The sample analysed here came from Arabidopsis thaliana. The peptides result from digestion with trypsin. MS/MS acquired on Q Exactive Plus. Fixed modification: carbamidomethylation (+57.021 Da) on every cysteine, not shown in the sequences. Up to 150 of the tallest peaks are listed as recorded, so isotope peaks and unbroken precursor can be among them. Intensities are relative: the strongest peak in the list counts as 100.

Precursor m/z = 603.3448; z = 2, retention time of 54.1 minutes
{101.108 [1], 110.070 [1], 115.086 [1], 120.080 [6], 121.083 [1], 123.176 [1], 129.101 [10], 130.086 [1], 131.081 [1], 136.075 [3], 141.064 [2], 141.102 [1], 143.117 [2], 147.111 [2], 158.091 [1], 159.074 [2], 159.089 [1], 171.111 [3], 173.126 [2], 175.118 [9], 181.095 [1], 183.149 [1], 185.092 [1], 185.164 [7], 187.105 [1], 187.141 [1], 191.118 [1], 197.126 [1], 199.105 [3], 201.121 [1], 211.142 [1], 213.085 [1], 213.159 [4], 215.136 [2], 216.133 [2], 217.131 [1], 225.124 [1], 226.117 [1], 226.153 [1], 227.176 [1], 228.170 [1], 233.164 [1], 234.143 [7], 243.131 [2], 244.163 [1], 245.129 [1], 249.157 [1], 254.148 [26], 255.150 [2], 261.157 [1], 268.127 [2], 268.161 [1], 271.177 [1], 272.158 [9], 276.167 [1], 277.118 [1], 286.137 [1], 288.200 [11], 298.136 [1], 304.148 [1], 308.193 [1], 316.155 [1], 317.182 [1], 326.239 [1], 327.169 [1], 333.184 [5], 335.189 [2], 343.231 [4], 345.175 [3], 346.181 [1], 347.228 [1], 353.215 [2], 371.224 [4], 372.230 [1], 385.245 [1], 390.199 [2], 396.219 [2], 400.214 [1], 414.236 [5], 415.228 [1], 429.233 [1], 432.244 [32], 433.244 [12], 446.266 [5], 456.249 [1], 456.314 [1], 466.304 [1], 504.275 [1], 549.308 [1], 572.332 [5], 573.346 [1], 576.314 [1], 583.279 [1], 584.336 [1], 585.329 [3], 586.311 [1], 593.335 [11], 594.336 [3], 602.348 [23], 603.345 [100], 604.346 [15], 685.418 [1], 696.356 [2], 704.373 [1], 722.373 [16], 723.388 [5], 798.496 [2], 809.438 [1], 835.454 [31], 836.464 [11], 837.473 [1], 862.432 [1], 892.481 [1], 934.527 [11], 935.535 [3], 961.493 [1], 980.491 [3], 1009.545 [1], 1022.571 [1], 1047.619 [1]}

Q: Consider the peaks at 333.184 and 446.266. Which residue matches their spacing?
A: Gap: 113.082 | Match: leucine or isoleucine (L/I) | Residue mass: 113.084

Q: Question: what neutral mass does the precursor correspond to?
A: 1204.675 Da, the result of (m/z minus 1.00728) times 2.

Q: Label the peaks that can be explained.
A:
120.08 → imm F
121.08 → imm F iso1
131.08 → a2
141.06 → b2-H2O
143.12 → internal LG-CO
158.09 → y1-NH3
159.07 → b2
171.11 → internal LG
175.12 → y1
185.16 → internal LV-CO
187.14 → internal TL-CO
197.13 → internal TL-H2O
213.16 → internal LV
215.14 → internal TL
233.16 → internal FL-CO
243.13 → internal LE
244.16 → a3
254.15 → b3-H2O
255.15 → b3-H2O iso1
261.16 → internal FL
272.16 → b3
276.17 → y2
316.16 → y3-NH3
326.24 → internal LVL
333.18 → y3
343.23 → a4
353.22 → b4-H2O
371.22 → b4
372.23 → b4 iso1
390.20 → internal LEF
429.23 → y4-NH3
446.27 → y4
466.30 → b5-H2O
576.31 → y5-NH3
593.34 → y5
594.34 → y5 iso1
603.35 → prec^2
704.37 → y6-H2O
722.37 → y6
835.45 → y7
836.46 → y7 iso1
837.47 → y7 iso2
934.53 → y8
935.54 → y8 iso1
1047.62 → y9

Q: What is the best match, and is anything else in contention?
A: GTLVLEFLGTR (high, 90%)

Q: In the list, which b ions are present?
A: b2, b3 and b4.

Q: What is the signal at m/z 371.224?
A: The annotation at m/z 371.224 is b4, which stands for the first 4 residues (GTLV), charge 1+.

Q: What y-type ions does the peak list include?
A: y1, y2, y3, y4, y5, y6, y7, y8 and y9.